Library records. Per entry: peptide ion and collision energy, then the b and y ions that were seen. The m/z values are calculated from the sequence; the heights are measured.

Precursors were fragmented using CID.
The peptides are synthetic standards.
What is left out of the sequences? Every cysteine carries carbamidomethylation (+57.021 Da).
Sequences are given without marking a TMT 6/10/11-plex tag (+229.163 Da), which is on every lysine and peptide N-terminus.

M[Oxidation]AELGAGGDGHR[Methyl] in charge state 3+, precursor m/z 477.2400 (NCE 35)
163.600 4 y2^2
189.135 26 y1
192.111 7 y3^2
249.625 10 y4^2
278.135 16 y5^2
306.646 53 y6^2
326.194 13 y2
342.165 42 y7^2
370.675 70 y8^2
377.206 42 b1
383.215 43 y3
427.217 37 y9^2
448.243 47 b2
491.739 9 y10^2
498.242 27 y4
527.257 13 y11^2
555.263 42 y5
577.285 47 b3
612.285 100 y6
621.293 19 b11^2
683.322 25 y7
690.369 29 b4
740.343 20 y8
747.391 56 b5
818.428 16 b6
853.427 3 y9
875.449 4 b7
932.471 1 b8
1047.498 2 b9

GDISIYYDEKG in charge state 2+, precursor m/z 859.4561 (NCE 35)
287.192 2 b1
402.219 74 b2
420.719 3 y5^2
433.297 23 y2
515.303 51 b3
558.792 8 y7^2
562.340 100 y3
602.335 45 b4
677.367 29 y4
715.419 37 b5
716.364 18 y10^2
821.940 77 b10^2
840.430 43 y5
878.482 23 b6
1003.493 48 y6
1041.545 15 b7
1116.578 17 y7
1156.572 93 b8
1203.609 44 y8
1285.615 20 b9
1316.694 31 y9
1431.720 5 y10

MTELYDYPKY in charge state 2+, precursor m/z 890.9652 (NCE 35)
361.211 6 b1
462.258 5 b2
539.339 5 y2
591.301 23 b3
636.392 36 y3
704.385 18 b4
710.864 2 y9^2
799.455 96 y4
800.428 77 b9^2
867.448 11 b5
914.482 10 y5
982.475 100 b6
1077.545 14 y6
1145.539 18 b7
1190.630 11 y7
1242.591 2 b8
1319.672 3 y8
1420.720 7 y9

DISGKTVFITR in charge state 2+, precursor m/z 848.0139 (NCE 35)
345.197 9 b1
458.281 4 b2
530.824 2 b6^2
536.319 3 y4
545.313 2 b3
575.861 3 y8^2
580.358 5 b7^2
602.335 1 b4
619.377 4 y9^2
635.388 2 y5
653.892 13 b8^2
675.919 100 y10^2
710.434 11 b9^2
736.435 3 y6
760.958 8 b10^2
959.593 2 b5
1060.640 2 b6
1093.693 1 y7
1150.715 4 y8
1159.709 3 b7
1237.747 8 y9
1306.777 3 b8
1350.831 7 y10
1419.861 3 b9
1520.909 5 b10